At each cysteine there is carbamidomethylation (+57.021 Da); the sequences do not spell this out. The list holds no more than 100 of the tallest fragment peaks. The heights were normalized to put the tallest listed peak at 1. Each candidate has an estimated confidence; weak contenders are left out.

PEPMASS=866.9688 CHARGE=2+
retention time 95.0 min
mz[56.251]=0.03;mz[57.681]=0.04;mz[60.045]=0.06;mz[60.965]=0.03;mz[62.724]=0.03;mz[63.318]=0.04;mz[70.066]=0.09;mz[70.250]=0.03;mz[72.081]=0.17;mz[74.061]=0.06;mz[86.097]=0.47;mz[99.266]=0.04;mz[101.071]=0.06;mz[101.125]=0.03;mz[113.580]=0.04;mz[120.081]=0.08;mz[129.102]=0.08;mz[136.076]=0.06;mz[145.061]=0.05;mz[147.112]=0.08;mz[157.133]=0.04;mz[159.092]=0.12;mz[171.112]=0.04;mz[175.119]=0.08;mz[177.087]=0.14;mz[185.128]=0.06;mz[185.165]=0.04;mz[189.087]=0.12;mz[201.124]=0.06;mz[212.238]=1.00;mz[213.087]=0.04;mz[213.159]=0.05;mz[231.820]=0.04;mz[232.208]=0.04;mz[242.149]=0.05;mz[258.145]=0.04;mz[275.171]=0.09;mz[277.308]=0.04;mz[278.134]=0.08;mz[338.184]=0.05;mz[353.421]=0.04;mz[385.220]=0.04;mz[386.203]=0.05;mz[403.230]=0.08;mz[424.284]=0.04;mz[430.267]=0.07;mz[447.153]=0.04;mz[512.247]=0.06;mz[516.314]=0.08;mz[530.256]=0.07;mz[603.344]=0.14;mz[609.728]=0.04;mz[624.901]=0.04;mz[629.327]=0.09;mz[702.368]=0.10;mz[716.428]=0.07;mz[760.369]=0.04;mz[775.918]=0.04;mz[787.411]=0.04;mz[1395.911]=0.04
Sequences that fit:
#1 LGSGSQVMASVLSLQQK [confident, 99%]
Formula: C73H129N21O25S; Precursor mass error: +2.4 ppm; Cleavages seen: 11 of 16; Protein: Ca3427-like PBP 2 domain-containing protein (CNAG_04749, J9W0B9); Residues: 111-127; Taxon: Cryptococcus neoformans; Measured neutral mass: 1731.923 Da
Peak labels: L/I immonium = 86.10, V immonium = 72.08, y5 = 603.34, y2 = 275.17, b7 = 629.33, y4 = 516.31, y1-H2O = 129.10, y3 = 403.23, y1 = 147.11, y6 = 716.43, b6 = 530.26, Q immonium = 101.07, b6-H2O = 512.25, S immonium = 60.05, y3-NH3 = 386.20, b3 = 258.15, y3-H2O = 385.22, b8 = 760.37, b2 = 171.11

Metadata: Sample source (organism): Cryptococcus neoformans VNI. Experimental condition: strain: clinical isolate 2807 (VNI); material: cytoplasmic protein extract of yeast cells; medium: minimal medium. Peptides were generated by digestion with trypsin. What were the spectra measured on? Q Exactive HF.